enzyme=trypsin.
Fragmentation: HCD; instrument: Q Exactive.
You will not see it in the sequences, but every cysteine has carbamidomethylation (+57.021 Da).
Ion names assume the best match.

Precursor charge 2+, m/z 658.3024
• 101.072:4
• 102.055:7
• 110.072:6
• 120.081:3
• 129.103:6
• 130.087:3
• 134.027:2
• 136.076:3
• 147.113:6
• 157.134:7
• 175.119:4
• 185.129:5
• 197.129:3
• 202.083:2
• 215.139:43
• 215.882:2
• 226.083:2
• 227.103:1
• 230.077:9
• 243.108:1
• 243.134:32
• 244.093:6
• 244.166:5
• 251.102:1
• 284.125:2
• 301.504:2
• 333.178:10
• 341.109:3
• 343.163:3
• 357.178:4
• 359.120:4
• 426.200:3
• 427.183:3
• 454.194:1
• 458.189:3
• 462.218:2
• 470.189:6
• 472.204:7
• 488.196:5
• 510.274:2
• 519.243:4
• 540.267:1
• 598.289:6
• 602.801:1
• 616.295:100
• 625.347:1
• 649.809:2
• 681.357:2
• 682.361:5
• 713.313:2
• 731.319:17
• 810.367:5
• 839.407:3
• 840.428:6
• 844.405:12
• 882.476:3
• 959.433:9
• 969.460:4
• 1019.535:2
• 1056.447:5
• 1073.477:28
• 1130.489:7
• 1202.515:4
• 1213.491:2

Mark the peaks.
616.295 (y6), 215.139 (a2), 243.134 (b2), 1073.477 (y10), 731.319 (y7), 844.405 (y8), 333.178 (y3), 959.433 (y9), 230.077 (internal-ND), 102.055 (immonium E), 472.204 (b4), 147.113 (y1), 470.189 (internal-PGEGE), 598.289 (y6-H2O), 244.093 (internal-EN), 129.103 (y1-H2O), 1056.447 (y10-NH3), 357.178 (b3), 1202.515 (y11), 519.243 (y5), 359.120 (internal-END), 343.163 (internal-NDL), 458.189 (internal-NDLD), 130.087 (y1-NH3), 341.109 (internal-END-H2O), 202.083 (internal-ND-CO), 226.083 (internal-EN-H2O), 462.218 (y4), 713.313 (y7-H2O), 284.125 (internal-PGE), 454.194 (b4-H2O)

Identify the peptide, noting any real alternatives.
LENDLDPGEGEK (99%)

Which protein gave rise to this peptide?
Nesprin-3 (SYNE3, A0A8V0Z625, Gallus gallus), residues 373 to 384.

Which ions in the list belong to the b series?
b2, b3 and b4.

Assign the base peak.
What appears at m/z 616.295 is y6, namely the last 6 residues (PGEGEK), charge 1+.